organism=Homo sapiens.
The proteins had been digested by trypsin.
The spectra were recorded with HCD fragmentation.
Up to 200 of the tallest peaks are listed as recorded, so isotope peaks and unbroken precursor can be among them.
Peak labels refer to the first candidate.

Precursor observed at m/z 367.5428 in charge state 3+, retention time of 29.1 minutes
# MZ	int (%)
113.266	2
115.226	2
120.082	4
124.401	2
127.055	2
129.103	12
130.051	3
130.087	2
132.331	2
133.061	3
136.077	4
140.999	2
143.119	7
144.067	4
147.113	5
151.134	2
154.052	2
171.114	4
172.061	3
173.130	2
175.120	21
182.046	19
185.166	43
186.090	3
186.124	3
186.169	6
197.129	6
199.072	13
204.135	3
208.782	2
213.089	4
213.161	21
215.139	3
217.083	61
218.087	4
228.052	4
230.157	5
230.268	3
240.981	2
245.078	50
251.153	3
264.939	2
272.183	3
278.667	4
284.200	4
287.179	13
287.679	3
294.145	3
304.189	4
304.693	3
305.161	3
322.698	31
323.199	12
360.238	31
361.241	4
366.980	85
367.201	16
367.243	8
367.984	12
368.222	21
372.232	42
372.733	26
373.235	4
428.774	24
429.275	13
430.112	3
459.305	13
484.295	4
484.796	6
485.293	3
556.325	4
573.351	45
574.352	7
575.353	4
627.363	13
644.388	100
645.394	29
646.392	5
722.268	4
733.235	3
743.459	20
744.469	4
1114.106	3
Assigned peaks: 143.12 int VA-CO, 171.11 int VA, 175.12 y1, 185.17 int IV-CO, 186.09 int AN, 186.12 int GK, 186.17 int IV-CO 13C, 213.16 int IV, 217.08 a2, 218.09 a2 13C, 228.05 b2-NH3, 230.16 y4^2, 245.08 b2, 278.67 y5-NH3^2, 284.20 int IVA, 287.18 y5^2, 287.68 y5^2 13C, 322.70 y6^2, 323.20 y6^2 13C, 360.24 y3, 361.24 y3 13C, 372.23 y7^2, 372.73 y7^2 13C, 373.24 y7^2 13C2, 428.77 y8^2, 429.28 y8^2 13C, 459.31 y4, 484.30 y9-H2O^2, 556.33 y5-NH3, 573.35 y5, 574.35 y5 13C, 575.35 y5 13C2, 627.36 y6-NH3, 644.39 y6, 645.39 y6 13C, 646.39 y6 13C2, 743.46 y7, 744.47 y7 13C
Peptide call: N(+0.98)EIVANVGKR, confident, 99%
Modifications: deamidation on N1; Elemental formula: C46H81N15O16; Mass error: +7.3 ppm; Protein match: Leucine-rich repeat flightless-interacting protein 1 (LRRFIP1, Q32MZ4); Position in protein: 306-315; Species: Homo sapiens; Precursor neutral mass: 1099.607 Da